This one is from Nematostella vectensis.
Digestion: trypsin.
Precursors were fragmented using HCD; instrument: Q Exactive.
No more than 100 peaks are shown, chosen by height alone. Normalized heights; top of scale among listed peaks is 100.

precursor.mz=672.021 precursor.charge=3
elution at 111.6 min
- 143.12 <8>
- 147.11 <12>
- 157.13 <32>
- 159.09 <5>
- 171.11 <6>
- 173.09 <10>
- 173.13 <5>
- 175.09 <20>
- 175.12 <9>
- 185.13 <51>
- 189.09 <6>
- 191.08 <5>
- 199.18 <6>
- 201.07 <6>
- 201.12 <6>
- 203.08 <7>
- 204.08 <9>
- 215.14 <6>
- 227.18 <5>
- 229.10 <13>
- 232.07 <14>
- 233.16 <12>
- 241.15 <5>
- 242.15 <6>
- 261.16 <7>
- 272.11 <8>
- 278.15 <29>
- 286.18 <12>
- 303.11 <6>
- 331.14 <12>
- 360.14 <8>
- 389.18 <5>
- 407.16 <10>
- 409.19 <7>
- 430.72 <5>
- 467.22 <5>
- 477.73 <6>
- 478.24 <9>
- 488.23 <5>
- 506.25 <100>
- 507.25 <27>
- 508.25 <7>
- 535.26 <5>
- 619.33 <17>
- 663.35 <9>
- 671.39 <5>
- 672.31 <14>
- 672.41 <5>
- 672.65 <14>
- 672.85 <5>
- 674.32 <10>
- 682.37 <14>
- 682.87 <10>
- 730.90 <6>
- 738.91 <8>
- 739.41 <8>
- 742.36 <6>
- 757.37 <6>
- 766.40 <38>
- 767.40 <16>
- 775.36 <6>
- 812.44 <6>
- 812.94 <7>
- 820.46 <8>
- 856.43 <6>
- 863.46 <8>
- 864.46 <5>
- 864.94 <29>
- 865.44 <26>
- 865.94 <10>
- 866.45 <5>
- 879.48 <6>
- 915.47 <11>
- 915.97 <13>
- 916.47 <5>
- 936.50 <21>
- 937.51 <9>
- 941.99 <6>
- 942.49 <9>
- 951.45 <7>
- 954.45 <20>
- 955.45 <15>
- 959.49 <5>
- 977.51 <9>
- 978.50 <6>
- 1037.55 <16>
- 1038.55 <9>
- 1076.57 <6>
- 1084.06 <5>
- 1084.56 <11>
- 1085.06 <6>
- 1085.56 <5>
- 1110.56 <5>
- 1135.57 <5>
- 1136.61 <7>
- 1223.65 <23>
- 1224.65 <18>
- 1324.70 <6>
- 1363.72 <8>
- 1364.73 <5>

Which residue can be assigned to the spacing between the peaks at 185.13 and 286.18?
Subtraction gives 101.05, which matches the residue mass of threonine (T) (101.05).

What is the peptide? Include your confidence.
LATPGDHVSVTGIFLPMMK, 99%

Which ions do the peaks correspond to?
GI-CO internal at 143.12; y1 at 147.11; a2 at 157.13; GI internal at 171.11; AT internal at 173.09; VT-CO internal at 173.13; b2 at 185.13; VT internal at 201.12; PM internal at 229.10; IF-CO internal at 233.16; IF internal at 261.16; y2 at 278.15; b3 at 286.18; PMM internal at 360.14; y3 at 409.19; b9-H2O^2 at 430.72; y4-H2O at 488.23; y4 at 506.25; y4+i at 507.25; y4+2i at 508.25; y5 at 619.33; b7-H2O at 674.32; y6 at 766.40; y6+i at 767.40; y16-NH3^2 at 856.43; y16^2 at 864.94; y16^2+i at 865.44; y16^2+2i at 865.94; y7 at 879.48; y17^2 at 915.47; y17^2+i at 915.97; y17^2+2i at 916.47; y8 at 936.50; y8+i at 937.51; b10-H2O at 959.49; b10 at 977.51; y9 at 1037.55; y9+i at 1038.55; b12 at 1135.57; y11 at 1223.65; y11+i at 1224.65

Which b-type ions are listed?
b2, b3, b10 and b12.

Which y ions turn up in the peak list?
y1, y2, y3, y4, y5, y6, y7, y8, y9, y11, y16 and y17.

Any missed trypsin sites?
Missed sites: 0.

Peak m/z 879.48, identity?
Ion y7 is the peak at m/z 879.48: the last 7 residues (IFLPMMK), charge 1+.